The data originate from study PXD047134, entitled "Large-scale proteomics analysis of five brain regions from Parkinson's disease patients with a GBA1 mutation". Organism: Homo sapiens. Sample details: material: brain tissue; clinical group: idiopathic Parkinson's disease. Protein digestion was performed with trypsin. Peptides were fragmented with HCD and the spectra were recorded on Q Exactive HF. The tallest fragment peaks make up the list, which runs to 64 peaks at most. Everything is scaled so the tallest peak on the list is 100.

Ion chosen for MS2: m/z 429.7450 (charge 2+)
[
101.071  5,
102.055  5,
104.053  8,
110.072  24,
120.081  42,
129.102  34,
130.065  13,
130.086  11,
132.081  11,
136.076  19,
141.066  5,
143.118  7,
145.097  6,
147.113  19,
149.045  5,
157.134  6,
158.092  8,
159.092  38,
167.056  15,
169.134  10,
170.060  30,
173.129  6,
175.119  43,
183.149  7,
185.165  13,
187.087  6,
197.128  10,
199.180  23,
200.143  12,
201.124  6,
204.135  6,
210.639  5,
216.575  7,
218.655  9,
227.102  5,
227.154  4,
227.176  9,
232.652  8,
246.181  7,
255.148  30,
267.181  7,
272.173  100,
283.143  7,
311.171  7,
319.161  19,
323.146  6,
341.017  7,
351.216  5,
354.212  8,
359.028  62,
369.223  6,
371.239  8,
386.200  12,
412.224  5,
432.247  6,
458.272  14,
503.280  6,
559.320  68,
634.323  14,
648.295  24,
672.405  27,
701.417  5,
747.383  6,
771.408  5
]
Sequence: WLTSPVR, 99%
Monoisotopic mass: 857.4759 Da; Explained intensity: 32%; Bonds covered: 5 of 6; Measured neutral mass: 857.475 Da; Residues the ladder does not order: P5-V6
Explained peaks:
175.119 → y1
371.239 → y3
458.272 → y4
559.320 → y5
672.405 → y6
158.092 → y1-NH3
354.212 → y3-NH3
272.173 → a2
159.092 → W immonium